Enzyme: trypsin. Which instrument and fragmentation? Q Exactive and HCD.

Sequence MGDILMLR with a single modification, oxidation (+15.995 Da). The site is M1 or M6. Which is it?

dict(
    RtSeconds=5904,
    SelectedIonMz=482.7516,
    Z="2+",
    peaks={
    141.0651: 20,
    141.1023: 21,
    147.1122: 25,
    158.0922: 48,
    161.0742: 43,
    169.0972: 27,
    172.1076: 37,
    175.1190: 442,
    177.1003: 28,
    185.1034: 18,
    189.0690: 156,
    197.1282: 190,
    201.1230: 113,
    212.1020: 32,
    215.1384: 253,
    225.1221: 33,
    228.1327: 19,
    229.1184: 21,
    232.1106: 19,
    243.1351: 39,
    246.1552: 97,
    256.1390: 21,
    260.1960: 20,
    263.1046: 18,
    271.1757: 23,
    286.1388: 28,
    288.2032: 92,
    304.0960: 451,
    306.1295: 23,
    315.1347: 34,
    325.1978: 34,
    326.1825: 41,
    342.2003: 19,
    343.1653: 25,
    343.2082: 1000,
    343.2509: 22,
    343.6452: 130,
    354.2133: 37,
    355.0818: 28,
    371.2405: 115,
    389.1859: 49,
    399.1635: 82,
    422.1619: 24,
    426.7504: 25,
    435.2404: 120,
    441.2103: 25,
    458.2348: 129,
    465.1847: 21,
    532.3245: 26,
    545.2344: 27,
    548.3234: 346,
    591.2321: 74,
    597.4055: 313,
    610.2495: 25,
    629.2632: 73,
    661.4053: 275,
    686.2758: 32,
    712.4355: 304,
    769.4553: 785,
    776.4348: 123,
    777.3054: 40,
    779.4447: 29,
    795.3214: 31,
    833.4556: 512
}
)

The peptide is MGDILM[Oxidation]LR; the site is M6. On the basis of b3 at 304.0960, y4 at 548.3234 and y7 at 833.4556, the site that fits is M6, not M1.

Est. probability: 99%
Assignments:
* 158.0922 = y1-NH3
* 161.0742 = a2
* 175.1190 = y1
* 189.0690 = b2
* 271.1757 = y2-NH3
* 286.1388 = internal GDI
* 288.2032 = y2
* 304.0960 = b3
* 342.2003 = internal DIL
* 371.2405 = y3-CH4SO
* 435.2404 = y3
* 548.3234 = y4
* 597.4055 = y5-CH4SO
* 661.4053 = y5
* 712.4355 = y6-CH4SO
* 769.4553 = y7-CH4SO
* 776.4348 = y6
* 833.4556 = y7